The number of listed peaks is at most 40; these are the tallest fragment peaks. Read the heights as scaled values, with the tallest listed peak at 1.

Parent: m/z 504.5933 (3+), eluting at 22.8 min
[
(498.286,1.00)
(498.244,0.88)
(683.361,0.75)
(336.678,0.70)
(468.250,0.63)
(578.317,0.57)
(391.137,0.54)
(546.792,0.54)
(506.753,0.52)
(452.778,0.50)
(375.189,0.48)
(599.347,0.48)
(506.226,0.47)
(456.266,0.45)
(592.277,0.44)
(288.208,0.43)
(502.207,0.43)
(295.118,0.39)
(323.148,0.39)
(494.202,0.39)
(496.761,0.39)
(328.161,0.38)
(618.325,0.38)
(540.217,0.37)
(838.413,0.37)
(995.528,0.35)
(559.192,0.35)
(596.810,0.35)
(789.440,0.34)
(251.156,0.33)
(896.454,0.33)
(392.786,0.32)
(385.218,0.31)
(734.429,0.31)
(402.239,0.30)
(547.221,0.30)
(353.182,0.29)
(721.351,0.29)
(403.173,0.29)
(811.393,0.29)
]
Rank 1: ANHPPVAVLDHADR
ID confidence: good
Elemental formula: C65H102N22O20; Share of listed intensity explained: 16%; Protein: Salicylate hydroxylase (CCNA_00539, A0A0H3C627); Residues: 380-393; Species: Caulobacter vibrioides; Neutral mass: 1510.758 Da
Peak labels:
* 323.148 = b3
* 403.173 = b4-NH3
* 498.244 = y4
* 546.792 = y10^2
* 896.454 = y8
* 995.528 = y9

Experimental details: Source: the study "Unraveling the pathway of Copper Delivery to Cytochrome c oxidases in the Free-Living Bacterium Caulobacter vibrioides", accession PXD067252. The analysed material came from Caulobacter vibrioides NA1000. Experimental condition: strain: NA1000; material: whole cells. The digest was prepared with trypsin. The mass spectrometer used for acquisition was timsTOF Pro.